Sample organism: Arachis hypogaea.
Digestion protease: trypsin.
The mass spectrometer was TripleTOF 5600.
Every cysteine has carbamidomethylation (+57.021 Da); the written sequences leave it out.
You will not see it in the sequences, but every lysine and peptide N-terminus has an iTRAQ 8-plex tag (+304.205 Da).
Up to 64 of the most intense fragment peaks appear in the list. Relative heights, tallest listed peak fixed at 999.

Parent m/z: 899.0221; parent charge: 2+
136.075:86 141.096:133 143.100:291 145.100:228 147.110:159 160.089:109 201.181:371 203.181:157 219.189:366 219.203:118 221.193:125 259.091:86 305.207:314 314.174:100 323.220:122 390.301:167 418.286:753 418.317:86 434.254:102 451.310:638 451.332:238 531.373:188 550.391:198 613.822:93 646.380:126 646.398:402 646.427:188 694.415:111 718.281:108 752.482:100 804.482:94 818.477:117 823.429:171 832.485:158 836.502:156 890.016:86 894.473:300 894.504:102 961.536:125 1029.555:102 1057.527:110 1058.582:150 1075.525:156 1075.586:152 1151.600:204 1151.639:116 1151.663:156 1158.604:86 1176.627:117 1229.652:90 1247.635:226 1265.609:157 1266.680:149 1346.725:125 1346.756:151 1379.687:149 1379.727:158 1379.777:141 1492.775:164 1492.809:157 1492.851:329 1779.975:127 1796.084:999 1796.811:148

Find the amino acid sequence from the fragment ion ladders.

Precursor m/z 899.0221, charge 2+, neutral mass 1796.030 Da.

For the y series, read from the C-terminus and start from water plus a proton (19.018):
y1 451.310: +432.292 = K(+304.21)
y2 550.391: +99.081 = V
y ion 836.502: +286.111 = an unresolved gap
y ion 1151.639: +315.137 = perhaps E + W (order unknown)
y ion 1266.680: +115.041 = D
Step from the last y ion to MH+: 530.36 = possibly L/I + L/I, after taking off the terminal +304.21

b ladder from the N-terminus, baseline proton = 1.007:
b2 531.373: +530.366 = possibly L/I + L/I, after taking off the terminal +304.21
b3 646.398: +115.025 = D
b4 832.485: +186.087 = W
b5 961.536: +129.051 = E
b6 1075.586: +114.050 = N
b7 1176.627: +101.041 = T
b9 1346.725: +170.098 = perhaps A + V, or G + L/I (order unknown)
What is left from the last b ion to MH+ less water: 432.30 = K(+304.21)

Across the two ladders, b 1176.627 to the complement of y 550.391: 71.03 = A

Result: [530.366]DWENTAVK, incomplete where a mass is shown.

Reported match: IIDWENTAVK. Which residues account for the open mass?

530.366: (+304.21)-II, 530.373 by calculation
Calculated mass 1796.029 Da; observed 1796.030 Da.

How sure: near certain
Peak identities: {"a_1": 390.301, "y_1": 451.310, "b_2": 531.373, "y_2": 550.391, "b_3": 646.398, "b_4": 832.485, "y_5": 836.502, "precursor-H2O^2": 890.016, "b_5": 961.536, "b_6": 1075.586, "y_7": 1151.639, "b_7-H2O": 1158.604, "b_7": 1176.627, "b_8-H2O": 1229.652, "b_8": 1247.635, "y_8": 1266.680, "b_9": 1346.725, "y_9": 1379.727}